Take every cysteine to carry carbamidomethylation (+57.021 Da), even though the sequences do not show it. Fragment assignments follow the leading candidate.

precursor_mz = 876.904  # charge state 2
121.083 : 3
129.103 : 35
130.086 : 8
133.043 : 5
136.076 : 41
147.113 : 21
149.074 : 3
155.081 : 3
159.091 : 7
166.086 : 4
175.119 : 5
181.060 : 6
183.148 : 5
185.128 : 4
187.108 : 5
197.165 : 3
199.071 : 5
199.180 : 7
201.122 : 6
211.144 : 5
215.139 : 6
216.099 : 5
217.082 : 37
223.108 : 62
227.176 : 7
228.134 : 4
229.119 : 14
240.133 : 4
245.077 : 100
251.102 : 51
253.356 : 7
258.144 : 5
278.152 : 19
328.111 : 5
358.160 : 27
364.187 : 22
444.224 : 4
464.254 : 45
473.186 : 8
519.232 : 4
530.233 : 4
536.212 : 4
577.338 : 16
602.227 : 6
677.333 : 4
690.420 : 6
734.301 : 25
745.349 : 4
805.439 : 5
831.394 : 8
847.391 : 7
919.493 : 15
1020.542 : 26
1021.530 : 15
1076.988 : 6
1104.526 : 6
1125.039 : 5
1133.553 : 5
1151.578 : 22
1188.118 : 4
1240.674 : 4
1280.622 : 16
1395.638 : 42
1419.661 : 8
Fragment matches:
ion	m/z
y1 +K	147.11
y2 +M	278.15
y4 +SV	464.25
y5 +I	577.34
y6 +L	690.42
y7 +D	805.44
y8 +N	919.49
y9 +T	1020.54
y10 +M	1151.58
y11 +E	1280.62
y12 +D	1395.64
b2 +DE	245.08
b3 +I	358.16
b4 +D	473.19
b5 +E	602.23
y1-H2O	129.10
y1-NH3	130.09
y10-H2O	1133.55
a2	217.08
internal SV	187.11
internal LI-CO	199.18
internal IS	201.12
internal TN	216.10
internal LI	227.18
internal ID	229.12
First choice: DEIDEMTNDLISVMK
ID confidence: 0.99
Modified residues: none
Chemical formula: C72H121N17O29S2
Calculated monoisotopic mass: 1751.7958 Da
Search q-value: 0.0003

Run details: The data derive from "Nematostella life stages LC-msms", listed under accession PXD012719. Sample organism: Nematostella vectensis. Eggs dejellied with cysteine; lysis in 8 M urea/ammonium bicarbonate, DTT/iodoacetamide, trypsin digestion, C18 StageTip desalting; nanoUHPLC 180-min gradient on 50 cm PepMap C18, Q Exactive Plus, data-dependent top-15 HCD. Digested with trypsin. Fragment m/z values are singly charged equivalents where a charge could be assigned, and as recorded otherwise.